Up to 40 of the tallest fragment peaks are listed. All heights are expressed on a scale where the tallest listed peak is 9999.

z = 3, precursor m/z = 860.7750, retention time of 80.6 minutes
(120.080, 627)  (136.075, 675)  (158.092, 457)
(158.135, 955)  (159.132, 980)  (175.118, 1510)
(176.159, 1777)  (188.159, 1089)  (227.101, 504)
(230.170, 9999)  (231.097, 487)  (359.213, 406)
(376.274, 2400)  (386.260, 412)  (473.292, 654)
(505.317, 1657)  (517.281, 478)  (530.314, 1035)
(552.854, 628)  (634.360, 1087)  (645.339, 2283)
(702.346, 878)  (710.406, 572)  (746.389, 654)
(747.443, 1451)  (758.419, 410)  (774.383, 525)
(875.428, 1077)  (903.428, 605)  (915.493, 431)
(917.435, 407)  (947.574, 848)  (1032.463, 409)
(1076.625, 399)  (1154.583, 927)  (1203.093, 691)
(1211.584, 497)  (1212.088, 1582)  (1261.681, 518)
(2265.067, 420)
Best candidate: DK[TMT6plex]GDEEEEGEEK[TMT6plex]LEEK[TMT6plex]
How sure: 0.99
Close rivals: none
Modified residues: a TMT 6/10/11-plex tag on K2, a TMT 6/10/11-plex tag on K12 and a TMT 6/10/11-plex tag on K16; Chemical formula: C100[13C]12H181N22[15N]3O43; Precursor mass error: -1.0 ppm; Intensity explained: 59%; Cleavages seen: 12 of 15; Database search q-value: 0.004; Protein: Calnexin (CANX, P27824); Position in protein: 536-551; Organism: Homo sapiens; Observed mass: 2579.303 Da; Residues whose order the peaks leave open: D1-K2, G9-E11
Explained peaks:
(120.080, 627) [n/a]  (136.075, 675) [n/a]  (158.092, 457) [n/a]
(158.135, 955) [n/a]  (159.132, 980) [n/a]  (175.118, 1510) [n/a]
(176.159, 1777) [n/a]  (188.159, 1089) [n/a]  (227.101, 504) [n/a]
(230.170, 9999) [whole tag]  (231.097, 487) [n/a]  (359.213, 406) [n/a]
(376.274, 2400) [y1]  (386.260, 412) [n/a]  (473.292, 654) [b2]
(505.317, 1657) [y2]  (517.281, 478) [n/a]  (530.314, 1035) [b3]
(552.854, 628) [y5++]  (634.360, 1087) [y3]  (645.339, 2283) [b4]
(702.346, 878) [n/a]  (710.406, 572) [y8++]  (746.389, 654) [a5]
(747.443, 1451) [y4]  (758.419, 410) [n/a]  (774.383, 525) [b5]
(875.428, 1077) [a6]  (903.428, 605) [b6]  (915.493, 431) [n/a]
(917.435, 407) [b12++]  (947.574, 848) [n/a]  (1032.463, 409) [b7]
(1076.625, 399) [n/a]  (1154.583, 927) [n/a]  (1203.093, 691) [n/a]
(1211.584, 497) [n/a]  (1212.088, 1582) [n/a]  (1261.681, 518) [n/a]
(2265.067, 420) [n/a]

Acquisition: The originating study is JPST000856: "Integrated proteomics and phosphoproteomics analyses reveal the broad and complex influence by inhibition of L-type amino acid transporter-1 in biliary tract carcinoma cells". The sample analysed here came from Homo sapiens. The sample: strain: KKU-100; material: biliary tract cancer cells; extract: whole proteome. Digest: trypsin. Measurements were performed with Q Exactive as the instrument.